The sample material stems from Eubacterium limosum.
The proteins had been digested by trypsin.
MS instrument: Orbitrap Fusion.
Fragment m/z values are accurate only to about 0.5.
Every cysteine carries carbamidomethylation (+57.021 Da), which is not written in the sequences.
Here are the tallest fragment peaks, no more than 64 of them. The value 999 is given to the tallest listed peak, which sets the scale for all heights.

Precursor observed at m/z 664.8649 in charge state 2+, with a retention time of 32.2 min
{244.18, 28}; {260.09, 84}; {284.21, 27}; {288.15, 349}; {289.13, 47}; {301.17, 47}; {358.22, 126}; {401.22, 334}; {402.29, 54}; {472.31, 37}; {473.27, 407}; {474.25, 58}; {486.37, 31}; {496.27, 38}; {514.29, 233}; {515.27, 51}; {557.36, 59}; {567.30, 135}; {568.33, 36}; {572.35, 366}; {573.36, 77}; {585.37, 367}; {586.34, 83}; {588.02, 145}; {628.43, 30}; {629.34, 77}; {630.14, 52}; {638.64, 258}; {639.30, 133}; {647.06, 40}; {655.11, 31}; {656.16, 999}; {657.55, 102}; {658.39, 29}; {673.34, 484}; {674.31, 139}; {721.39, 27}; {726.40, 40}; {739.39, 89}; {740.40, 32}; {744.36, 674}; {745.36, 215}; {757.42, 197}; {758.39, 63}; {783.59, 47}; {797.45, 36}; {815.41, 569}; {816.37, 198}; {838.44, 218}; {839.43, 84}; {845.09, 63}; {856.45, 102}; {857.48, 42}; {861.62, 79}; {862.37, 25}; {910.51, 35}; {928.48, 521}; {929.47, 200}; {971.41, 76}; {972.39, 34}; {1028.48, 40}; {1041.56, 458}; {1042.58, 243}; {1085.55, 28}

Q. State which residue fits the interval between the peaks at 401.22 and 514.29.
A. The spacing of 113.07 matches leucine or isoleucine (L/I), whose residue mass is 113.08.

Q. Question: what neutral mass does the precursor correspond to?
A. By the relation M = (m/z − 1.00728) × 2, M is 1327.715 Da.

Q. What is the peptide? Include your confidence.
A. TWILAATVDGGPK
Probability correct: 0.99

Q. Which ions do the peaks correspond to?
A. 244.18 = y2; 301.17 = y3; 358.22 = y4; 473.27 = y5; 572.35 = y6; 673.34 = y7; 744.36 = y8; 815.41 = y9; 928.48 = y10; 1041.56 = y11; 288.15 = b2; 401.22 = b3; 514.29 = b4; 585.37 = b5; 757.42 = b7; 856.45 = b8; 971.41 = b9; 1028.48 = b10; 1085.55 = b11; 284.21 = y3-NH3; 726.40 = y8-H2O; 797.45 = y9-H2O; 910.51 = y10-H2O; 496.27 = b4-H2O; 567.30 = b5-H2O; 739.39 = b7-H2O; 838.44 = b8-H2O; 260.09 = a2; 486.37 = a4; 557.36 = a5; 628.43 = a6; 656.16 = precursor-H2O 2+; 402.29 = b3 isotope; 474.25 = y5 isotope; 515.27 = b4 isotope; 573.36 = y6 isotope; 586.34 = b5 isotope; 674.31 = y7 isotope; 740.40 = b7-H2O isotope; 745.36 = y8 isotope; 758.39 = b7 isotope; 816.37 = y9 isotope; 839.43 = b8-H2O isotope; 857.48 = b8 isotope; 929.47 = y10 isotope; 972.39 = b9 isotope; 1042.58 = y11 isotope

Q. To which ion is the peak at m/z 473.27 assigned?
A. Ion: y5. m/z: 473.27. Corresponds to the last 5 residues (DGGPK), charge 1+.